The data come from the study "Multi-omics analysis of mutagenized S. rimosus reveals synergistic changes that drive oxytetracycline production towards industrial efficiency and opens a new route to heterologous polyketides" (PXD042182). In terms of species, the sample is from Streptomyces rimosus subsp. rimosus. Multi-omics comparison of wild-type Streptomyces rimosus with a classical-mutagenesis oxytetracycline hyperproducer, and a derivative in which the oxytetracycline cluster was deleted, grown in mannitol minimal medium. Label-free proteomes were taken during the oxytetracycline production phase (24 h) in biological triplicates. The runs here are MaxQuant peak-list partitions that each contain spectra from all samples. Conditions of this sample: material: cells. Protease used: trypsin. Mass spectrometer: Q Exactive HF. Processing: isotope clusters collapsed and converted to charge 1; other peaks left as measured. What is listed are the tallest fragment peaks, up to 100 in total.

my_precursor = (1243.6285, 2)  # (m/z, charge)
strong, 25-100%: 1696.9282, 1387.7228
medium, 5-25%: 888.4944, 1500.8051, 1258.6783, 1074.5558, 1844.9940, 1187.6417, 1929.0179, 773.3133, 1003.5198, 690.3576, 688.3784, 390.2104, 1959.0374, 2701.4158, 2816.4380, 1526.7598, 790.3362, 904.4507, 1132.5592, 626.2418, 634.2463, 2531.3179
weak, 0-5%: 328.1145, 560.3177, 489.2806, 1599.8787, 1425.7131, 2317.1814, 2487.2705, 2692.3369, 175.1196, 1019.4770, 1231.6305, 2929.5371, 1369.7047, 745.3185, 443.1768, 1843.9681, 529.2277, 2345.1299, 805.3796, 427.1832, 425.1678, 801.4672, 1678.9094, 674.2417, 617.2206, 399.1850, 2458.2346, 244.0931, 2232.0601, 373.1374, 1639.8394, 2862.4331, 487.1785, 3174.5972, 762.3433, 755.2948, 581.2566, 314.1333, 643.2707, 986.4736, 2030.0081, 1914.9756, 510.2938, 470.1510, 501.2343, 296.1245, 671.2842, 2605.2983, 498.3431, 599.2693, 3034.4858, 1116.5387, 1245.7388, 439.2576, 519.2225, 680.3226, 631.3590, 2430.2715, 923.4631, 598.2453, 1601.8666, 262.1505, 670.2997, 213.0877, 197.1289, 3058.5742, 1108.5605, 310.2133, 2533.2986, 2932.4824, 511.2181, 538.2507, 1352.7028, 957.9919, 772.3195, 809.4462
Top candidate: GVN[Deamidated]GAENFPVIEALADSLGAAVGASR
Confidence: very likely, 95%
Mods: deamidation on N3
Monoisotopic mass: 2485.2449 Da
Share of listed intensity explained: 59%
Species: Streptomyces rimosus
Neutral mass: 2485.242 Da
Labelled peaks:
175.1196: y1
197.1289: internal PV
244.0931: internal EN
262.1505: y2
310.2133: internal PVI
373.1374: internal N[Deamidated]GAE
390.2104: y4
439.2576: internal PVIE
489.2806: y5
501.2343: a6
510.2938: internal PVIEA
511.2181: b6-H2O
529.2277: b6
560.3177: y6
626.2418: b7-NH3
631.3590: y7
643.2707: b7
688.3784: y8
762.3433: a8
773.3133: b8-NH3
790.3362: b8
801.4672: y9
888.4944: y10
1003.5198: y11
1074.5558: y12
1187.6417: y13
1258.6783: y14
1369.7047: y15-H2O
1387.7228: y15
1500.8051: y16
1599.8787: y17
1678.9094: y18-H2O
1696.9282: y18